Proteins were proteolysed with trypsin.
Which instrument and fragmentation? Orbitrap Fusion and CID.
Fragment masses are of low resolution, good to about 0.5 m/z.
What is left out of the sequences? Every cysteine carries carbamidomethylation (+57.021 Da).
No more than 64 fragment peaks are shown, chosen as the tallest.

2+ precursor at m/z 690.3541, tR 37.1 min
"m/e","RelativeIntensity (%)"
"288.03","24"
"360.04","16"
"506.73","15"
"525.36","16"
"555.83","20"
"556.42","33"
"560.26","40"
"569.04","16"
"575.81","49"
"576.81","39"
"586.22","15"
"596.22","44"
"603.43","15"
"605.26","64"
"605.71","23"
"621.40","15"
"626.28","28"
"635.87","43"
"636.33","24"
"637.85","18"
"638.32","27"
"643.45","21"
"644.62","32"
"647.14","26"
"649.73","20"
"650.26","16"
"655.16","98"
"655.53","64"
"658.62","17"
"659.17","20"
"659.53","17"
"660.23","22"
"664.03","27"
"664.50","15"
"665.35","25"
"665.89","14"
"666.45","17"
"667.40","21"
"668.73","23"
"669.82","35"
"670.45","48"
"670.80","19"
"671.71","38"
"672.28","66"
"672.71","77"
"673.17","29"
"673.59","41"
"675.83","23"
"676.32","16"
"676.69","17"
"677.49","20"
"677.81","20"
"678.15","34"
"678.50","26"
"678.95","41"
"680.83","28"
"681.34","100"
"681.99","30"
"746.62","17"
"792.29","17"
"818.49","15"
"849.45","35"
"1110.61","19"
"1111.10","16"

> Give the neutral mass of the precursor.
Taking the proton mass 1.00728 off the m/z and then multiplying by 2 gives 1378.694 Da.

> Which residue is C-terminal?
K, lysine.

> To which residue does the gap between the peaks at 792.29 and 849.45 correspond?
The interval measures 57.16 and matches glycine (G), residue mass 57.02.

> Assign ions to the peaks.
* 525.36 = y5
* 555.83 = y11^2+
* 596.22 = y6
* 605.26 = y12^2+
* 655.16 = y13^2+
* 667.40 = b7-18
* 681.34 = prec-18^2+
* 792.29 = y8
* 849.45 = y9
* 1110.61 = y11

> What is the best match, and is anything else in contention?
  AVVCTGPVAGGYTK	0.99

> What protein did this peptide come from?
Mitochondrial inner membrane protease ATP23 (ATP23, Q9SRP6), residues 60 to 73; the same sequence is also encoded elsewhere (other genes: 1).

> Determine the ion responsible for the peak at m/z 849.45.
Peak at m/z 849.45, assigned y9: the last 9 residues (GPVAGGYTK), charge 1+.